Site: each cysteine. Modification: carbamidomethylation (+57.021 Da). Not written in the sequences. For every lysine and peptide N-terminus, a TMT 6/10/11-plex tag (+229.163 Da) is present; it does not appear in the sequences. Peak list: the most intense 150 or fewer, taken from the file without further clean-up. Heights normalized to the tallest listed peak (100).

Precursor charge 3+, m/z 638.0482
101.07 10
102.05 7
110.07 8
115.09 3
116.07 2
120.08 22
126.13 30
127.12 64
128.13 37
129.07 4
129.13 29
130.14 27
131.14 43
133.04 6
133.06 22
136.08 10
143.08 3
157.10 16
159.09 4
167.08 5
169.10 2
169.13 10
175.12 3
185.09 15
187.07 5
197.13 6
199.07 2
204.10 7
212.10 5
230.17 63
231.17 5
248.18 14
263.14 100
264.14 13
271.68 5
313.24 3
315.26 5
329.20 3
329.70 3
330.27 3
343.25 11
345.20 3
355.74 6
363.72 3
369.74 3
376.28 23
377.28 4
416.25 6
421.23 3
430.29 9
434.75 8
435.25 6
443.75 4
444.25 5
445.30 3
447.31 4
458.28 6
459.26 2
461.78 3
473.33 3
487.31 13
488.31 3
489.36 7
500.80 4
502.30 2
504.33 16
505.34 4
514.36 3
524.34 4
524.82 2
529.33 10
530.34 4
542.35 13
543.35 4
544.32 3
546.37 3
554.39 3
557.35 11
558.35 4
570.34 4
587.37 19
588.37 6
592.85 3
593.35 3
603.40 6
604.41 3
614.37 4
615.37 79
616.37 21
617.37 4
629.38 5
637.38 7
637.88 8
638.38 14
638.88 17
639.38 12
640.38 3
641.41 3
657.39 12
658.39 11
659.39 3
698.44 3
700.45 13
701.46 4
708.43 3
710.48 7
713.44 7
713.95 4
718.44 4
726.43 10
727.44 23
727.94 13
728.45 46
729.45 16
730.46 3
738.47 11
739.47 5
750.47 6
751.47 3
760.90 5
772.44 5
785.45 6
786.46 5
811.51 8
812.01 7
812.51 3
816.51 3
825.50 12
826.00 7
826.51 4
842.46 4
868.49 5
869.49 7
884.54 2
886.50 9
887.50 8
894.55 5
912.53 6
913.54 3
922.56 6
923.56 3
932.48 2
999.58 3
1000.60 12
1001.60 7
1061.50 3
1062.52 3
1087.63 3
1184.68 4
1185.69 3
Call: LSGQLPSPSKPVPF
Est. probability: 99%
Alternatives: nothing close
Calculated mass: 1911.1235 Da; Error: -0.4 ppm; Explained intensity: 60%; Cleavages seen: 9 of 13; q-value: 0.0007; From protein: Protein HP-20 homolog (Q2KIT0); Location: 75-88; Taxon: Bos taurus; Observed mass: 1911.123 Da; Order not shown by the fragments: P8-K10, P11-V12, P13-F14
Matched peaks:
263.14 y2
459.26 y4
1000.60 y7
500.80 y7^2+
1087.63 y8
544.32 y8^2+
1184.68 y9
592.85 y9^2+
785.45 y13^2+
343.25 b1
430.29 b2
487.31 b3
615.37 b4
728.45 b5
825.50 b6
912.53 b7
727.44 b10^2+
718.44 b10-H2O^2+
315.26 a1
587.37 a4
700.45 a5
884.54 a7
524.34 int. PSK-H2O
542.35 int. PSK
554.39 int. KPV
629.38 int. SPSK
641.41 int. SKPV
726.43 int. PSPSK
738.47 int. PSKPV
101.07 imm. Q
120.08 imm. F
230.17 cleaved tag
126.13 tag reporter
127.12 tag reporter
128.13 tag reporter
129.13 tag reporter
130.14 tag reporter
131.14 tag reporter
231.17 cleaved tag 13C
264.14 y2 13C
488.31 b3 13C
543.35 int. PSK 13C
588.37 a4 13C
593.35 y9^2+ 13C
616.37 b4 13C
617.37 b4 13C2
701.46 a5 13C
727.94 b10^2+ 13C
729.45 b5 13C
730.46 b5 13C2
739.47 int. PSKPV 13C
826.51 b6 13C
913.54 b7 13C
1001.60 y7 13C
1185.69 y9 13C

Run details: The sample was sourced from Bos taurus. Recorded for this sample: material: serum; time: 12-24 h after calving; mixed groups: retained placenta and physiologic puerperium samples plus pooled internal standard. Proteins were cut into peptides with trypsin. Mass spectrometer used: Q Exactive.